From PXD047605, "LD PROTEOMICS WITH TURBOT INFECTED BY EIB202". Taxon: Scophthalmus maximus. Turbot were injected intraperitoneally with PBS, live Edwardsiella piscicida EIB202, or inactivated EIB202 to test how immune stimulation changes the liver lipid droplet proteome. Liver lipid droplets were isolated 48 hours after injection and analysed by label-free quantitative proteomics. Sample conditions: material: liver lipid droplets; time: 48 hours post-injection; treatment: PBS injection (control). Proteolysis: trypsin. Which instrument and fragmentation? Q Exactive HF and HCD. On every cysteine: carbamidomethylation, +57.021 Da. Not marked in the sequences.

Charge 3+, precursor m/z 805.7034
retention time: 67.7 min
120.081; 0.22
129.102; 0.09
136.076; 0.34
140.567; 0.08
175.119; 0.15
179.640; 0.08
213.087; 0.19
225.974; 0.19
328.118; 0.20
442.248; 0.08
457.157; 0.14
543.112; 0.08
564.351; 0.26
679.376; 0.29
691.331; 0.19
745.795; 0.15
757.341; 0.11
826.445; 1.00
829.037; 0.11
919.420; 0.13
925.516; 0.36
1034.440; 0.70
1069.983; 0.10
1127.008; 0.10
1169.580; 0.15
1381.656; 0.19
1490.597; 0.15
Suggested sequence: YNCRPDLDPDDEVFDYILR - 90%
Modifications: only the fixed ones
Precursor mass error: +1.4 ppm
Intensity explained: 79%
Bonds covered: 8 of 18
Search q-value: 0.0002
Measured neutral mass: 2414.088 Da
Order not fixed by the main ion series: Y1-L7, P9-D10, D11-E12, Y16-L18
Labelled peaks: 826.445 -> y_6; 1034.440 -> b_8; 925.516 -> y_7; 136.076 -> Y immonium; 679.376 -> y_5; 564.351 -> y_4; 120.081 -> F immonium; 691.331 -> y_11++; 1381.656 -> y_11; 213.087 -> int(PD); 1490.597 -> b_12; 1169.580 -> y_9; 175.119 -> y_1; 745.795 -> b_12++; 457.157 -> int(PDDE); 919.420 -> b_7